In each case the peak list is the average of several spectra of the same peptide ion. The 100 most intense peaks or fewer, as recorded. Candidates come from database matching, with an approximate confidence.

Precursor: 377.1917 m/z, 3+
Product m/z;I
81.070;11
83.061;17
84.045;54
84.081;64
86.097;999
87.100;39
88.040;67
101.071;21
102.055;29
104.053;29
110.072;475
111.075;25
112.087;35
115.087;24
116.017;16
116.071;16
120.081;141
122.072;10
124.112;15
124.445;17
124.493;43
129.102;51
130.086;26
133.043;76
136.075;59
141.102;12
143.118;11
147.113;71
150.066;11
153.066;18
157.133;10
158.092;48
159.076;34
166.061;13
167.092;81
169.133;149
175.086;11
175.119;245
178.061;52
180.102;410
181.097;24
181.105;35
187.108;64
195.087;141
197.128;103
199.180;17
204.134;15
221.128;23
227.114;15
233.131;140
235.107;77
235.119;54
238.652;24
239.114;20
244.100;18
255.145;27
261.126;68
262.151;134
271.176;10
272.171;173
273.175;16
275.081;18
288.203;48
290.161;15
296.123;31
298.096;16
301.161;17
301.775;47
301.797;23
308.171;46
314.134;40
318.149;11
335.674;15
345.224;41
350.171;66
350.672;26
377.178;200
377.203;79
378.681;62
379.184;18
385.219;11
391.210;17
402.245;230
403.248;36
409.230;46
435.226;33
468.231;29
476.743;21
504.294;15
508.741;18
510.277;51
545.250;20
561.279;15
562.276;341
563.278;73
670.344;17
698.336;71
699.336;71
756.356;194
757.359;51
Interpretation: LM[Oxidation]IGHC[Carbamidomethyl]GGLR - very high
Elemental formula: C46H80N16O13S2
Share of listed intensity explained: 55%
Protein match: AMP nucleosidase (amn, P0AE12)
Residues: 301-310
Taxon: Escherichia coli
Order not fixed by the main ion series: none
Ions assigned: 175.119 [y1]; 288.203 [y2]; 345.224 [y3]; 402.245 [y4]; 562.276 [y5]; 350.171 [y6++]; 756.356 [y7]; 435.226 [y8++]; 508.741 [y9++]; 261.126 [b2]; 158.092 [y1-NH3]; 271.176 [y2-NH3]; 385.219 [y4-NH3]; 545.250 [y5-NH3]; 476.743 [y9-CH4SO++]; 197.128 [b2-CH4SO]; 504.294 [b5-CH4SO]; 233.131 [a2]; 167.092 [internal GH-CO]; 195.087 [internal GH]; 275.081 [internal C[Carbamidomethyl]GG]; 298.096 [internal HC[Carbamidomethyl]]; 308.171 [internal IGH]; 318.149 [internal M[Oxidation]IG]; 86.097 [L/I immonium]; 104.053 [M immonium]; 110.072 [H immonium]; 112.087 [R-NH3 immonium]; 133.043 [C(cam) immonium]; 87.100 [L/I immonium 13C]; 111.075 [H immonium 13C]; 350.672 [y6++ 13C]; 403.248 [y4 13C]; 563.278 [y5 13C]; 757.359 [y7 13C]

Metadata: Species: Escherichia coli. Fragmentation type: HCD.